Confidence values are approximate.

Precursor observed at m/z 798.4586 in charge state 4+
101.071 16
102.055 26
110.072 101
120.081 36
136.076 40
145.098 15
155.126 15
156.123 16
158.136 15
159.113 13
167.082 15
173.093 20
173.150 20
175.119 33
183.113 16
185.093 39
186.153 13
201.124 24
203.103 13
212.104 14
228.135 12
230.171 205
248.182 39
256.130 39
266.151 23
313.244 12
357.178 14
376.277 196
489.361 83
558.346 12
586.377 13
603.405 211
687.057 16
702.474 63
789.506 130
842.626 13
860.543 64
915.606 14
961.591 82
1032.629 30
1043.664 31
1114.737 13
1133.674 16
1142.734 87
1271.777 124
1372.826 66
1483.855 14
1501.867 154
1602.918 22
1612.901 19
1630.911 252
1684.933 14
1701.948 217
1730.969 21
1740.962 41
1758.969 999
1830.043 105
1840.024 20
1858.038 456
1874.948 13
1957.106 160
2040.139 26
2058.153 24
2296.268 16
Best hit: K(tmt)AEK(tmt)QVETEEAGVVTTATASVNLK(tmt)
Confidence: confident, 99%
Other possibilities: none
Modifications: a TMT 6/10/11-plex tag on K1, a TMT 6/10/11-plex tag on K4 and a TMT 6/10/11-plex tag on K24 | Theoretical neutral mass: 3189.8065 Da | Intensity explained: 89% | Protein match: PC4 and SFRS1-interacting protein (PSIP1, O75475) | Organism: Homo sapiens | Order not shown by the fragments: K1-E3
Assigned peaks: y_1 at 376.28, y_2 at 489.36, y_3 at 603.41, y_4 at 702.47, y_5 at 789.51, y_6 at 860.54, y_7 at 961.59, y_8 at 1032.63, y_9 at 1133.67, b_3 at 558.35, b_4 at 915.61, b_5 at 1043.66, b_6 at 1142.73, b_7 at 1271.78, b_8 at 1372.83, b_9 at 1501.87, b_10 at 1630.91, b_11 at 1701.95, b_12 at 1758.97, b_13 at 1858.04, b_14 at 1957.11, b_15 at 2058.15, y_3-NH3 at 586.38, b_9-H2O at 1483.86, b_10-H2O at 1612.90, b_11-NH3 at 1684.93, b_12-H2O at 1740.96, b_13-H2O at 1840.02, b_15-H2O at 2040.14, a_6 at 1114.74, a_10 at 1602.92, a_12 at 1730.97, a_13 at 1830.04, TA-CO internal at 145.10, TA internal at 173.09, VT-H2O internal at 183.11, TT-H2O internal at 185.09, VT internal at 201.12, TT internal at 203.10, QV internal at 228.14, QVE internal at 357.18, Q immonium at 101.07, E immonium at 102.06, whole tag at 230.17

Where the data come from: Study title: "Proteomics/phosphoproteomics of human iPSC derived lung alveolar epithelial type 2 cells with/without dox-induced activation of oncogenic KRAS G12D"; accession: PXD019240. Sample from Homo sapiens. Sample conditions: strain: iPSC line with NKX2-1 GFP and SFTPC tdTomato reporters; material: iPSC-derived alveolar epithelial type 2 cells; genotype: doxycycline-inducible KRAS G12D in AAVS1; extract: whole proteome; tmt mix: doxycycline vs vehicle. Cleavage enzyme: trypsin. MS instrument: Q Exactive HF-X. These are deconvoluted peaks, so an ion of higher charge, the precursor included, can appear at its 1+ m/z.